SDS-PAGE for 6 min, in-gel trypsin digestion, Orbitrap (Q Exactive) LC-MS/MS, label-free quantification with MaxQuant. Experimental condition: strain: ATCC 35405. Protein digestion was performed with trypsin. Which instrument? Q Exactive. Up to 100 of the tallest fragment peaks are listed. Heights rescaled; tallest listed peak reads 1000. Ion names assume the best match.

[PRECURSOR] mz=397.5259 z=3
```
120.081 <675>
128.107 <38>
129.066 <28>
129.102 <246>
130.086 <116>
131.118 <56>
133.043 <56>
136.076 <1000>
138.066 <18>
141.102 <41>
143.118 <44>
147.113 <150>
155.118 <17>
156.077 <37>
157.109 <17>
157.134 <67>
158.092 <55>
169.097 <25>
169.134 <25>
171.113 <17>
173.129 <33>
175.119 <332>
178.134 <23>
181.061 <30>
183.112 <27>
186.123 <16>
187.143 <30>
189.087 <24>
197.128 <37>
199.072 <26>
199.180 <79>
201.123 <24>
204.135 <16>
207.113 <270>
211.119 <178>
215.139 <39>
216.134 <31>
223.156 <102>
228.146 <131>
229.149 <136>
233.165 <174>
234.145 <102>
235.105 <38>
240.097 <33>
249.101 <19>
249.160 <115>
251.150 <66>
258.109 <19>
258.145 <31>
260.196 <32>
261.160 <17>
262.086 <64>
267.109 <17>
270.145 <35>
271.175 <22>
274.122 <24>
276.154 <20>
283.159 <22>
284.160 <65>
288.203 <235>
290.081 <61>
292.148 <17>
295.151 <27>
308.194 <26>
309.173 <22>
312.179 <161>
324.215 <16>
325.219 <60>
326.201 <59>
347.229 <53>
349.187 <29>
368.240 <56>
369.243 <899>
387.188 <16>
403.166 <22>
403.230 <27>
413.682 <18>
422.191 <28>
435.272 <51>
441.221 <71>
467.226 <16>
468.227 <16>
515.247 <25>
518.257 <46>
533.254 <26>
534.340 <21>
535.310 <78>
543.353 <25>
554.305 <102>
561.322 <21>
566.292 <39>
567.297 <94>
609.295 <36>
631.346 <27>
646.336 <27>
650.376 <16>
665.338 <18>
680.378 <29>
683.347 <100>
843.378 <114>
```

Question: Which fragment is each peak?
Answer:
ion	m/z
y1	175.119
y2	312.179
y3	441.221
y4	554.305
y5	683.347
y6	843.378
y6^2	422.191
b2	235.105
y1-18	157.109
y1-17	158.092
y2-17	295.151
y5-18	665.338
y6-17^2	413.682
a2	207.113
int. IC[Carbamidomethyl]E	403.166
C(cam) immonium	133.043
Y immonium	136.076

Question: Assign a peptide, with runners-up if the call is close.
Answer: AYIC[Carbamidomethyl]EIEHR 99%

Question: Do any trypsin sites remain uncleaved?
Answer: No site was missed.

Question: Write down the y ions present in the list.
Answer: y1, y2, y3, y4, y5 and y6.